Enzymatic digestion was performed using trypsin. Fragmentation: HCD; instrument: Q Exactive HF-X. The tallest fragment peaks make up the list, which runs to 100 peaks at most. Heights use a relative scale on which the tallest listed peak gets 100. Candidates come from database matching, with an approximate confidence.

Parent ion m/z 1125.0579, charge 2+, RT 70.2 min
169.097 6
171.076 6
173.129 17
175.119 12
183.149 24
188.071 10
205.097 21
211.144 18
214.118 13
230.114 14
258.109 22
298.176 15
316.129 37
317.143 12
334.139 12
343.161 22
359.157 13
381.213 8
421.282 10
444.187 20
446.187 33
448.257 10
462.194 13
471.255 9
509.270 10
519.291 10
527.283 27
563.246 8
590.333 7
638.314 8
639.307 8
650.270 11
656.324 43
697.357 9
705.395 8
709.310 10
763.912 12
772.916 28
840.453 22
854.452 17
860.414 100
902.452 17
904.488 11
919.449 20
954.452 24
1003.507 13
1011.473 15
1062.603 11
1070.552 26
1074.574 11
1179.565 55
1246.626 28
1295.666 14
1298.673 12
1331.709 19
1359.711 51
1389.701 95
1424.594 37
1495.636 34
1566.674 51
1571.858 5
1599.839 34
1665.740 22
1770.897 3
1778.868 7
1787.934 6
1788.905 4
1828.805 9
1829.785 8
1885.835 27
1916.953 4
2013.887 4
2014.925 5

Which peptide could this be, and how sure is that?
#1 AAAEKPEEQGPAPLPISTQEW, secure, 99%

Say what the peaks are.
205.097 is y(1), 214.118 is b(3), 298.176 is int PIS, 316.129 is y(2)-H2O, 317.143 is int STQ, 334.139 is y(2), 343.161 is b(4), 359.157 is int TQE, 421.282 is int PLPI, 444.187 is y(3)-H2O, 446.187 is int STQE, 462.194 is y(3), 471.255 is b(5), 527.283 is int PISTQ, 563.246 is y(4), 650.270 is y(5), 656.324 is int PISTQE, 697.357 is b(7), 860.414 is y(7), 954.452 is b(9), 1011.473 is b(10), 1070.552 is y(9), 1179.565 is b(12), 1295.666 is y(12), 1389.701 is b(14), 1599.839 is b(16), 1770.897 is b(18)-NH3, 1778.868 is y(16), 1787.934 is b(18)

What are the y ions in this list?
y1, y2, y3, y4, y5, y7, y9, y12 and y16.